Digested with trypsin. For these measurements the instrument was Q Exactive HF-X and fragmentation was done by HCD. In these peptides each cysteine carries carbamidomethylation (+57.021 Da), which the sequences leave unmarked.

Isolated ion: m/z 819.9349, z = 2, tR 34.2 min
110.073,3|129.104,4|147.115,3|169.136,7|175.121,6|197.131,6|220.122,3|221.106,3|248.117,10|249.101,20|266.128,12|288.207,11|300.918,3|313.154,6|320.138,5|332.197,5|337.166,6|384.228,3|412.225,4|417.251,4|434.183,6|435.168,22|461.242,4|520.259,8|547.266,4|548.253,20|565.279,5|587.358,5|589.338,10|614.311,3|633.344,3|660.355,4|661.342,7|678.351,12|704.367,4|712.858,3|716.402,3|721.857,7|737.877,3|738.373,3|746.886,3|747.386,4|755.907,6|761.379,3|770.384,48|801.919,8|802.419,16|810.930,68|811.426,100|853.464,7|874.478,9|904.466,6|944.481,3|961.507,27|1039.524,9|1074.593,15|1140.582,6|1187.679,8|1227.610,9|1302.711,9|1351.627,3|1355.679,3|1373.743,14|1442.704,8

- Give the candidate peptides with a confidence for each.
  QHADLISGIDKENAK
Reliability: confident, 99%
Not ruled out: none

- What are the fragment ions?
  811.43 parent-NH3++, 810.93 parent-H2O++, 961.51 y9, 435.17 b4-NH3, 249.10 b2-NH3, 548.25 b5-NH3, 1074.59 y10, 1373.74 y13, 266.13 b2, 589.34 y5, 248.12 b2-H2O, 874.48 y8, 1302.71 y12, 1187.68 y11, 661.34 b6-NH3, 755.91 y14++, 337.17 b3, 434.18 b4-H2O, 565.28 b5, 332.20 y3, 320.14 b3-NH3, 704.37 y6, 461.24 y4, 129.10 y1-H2O, 660.36 b6-H2O, 747.39 b7-H2O, 547.27 b5-H2O, 746.89 b14++, 738.37 b14-NH3++, 737.88 b14-H2O++, 147.12 y1, 944.48 y9-NH3, 110.07 imm. H

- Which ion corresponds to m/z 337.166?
  The signal at m/z 337.166 corresponds to b3, namely the first 3 residues (QHA), charge 1+.

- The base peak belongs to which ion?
  m/z 811.426: parent-NH3++, the whole peptide after loss of ammonia.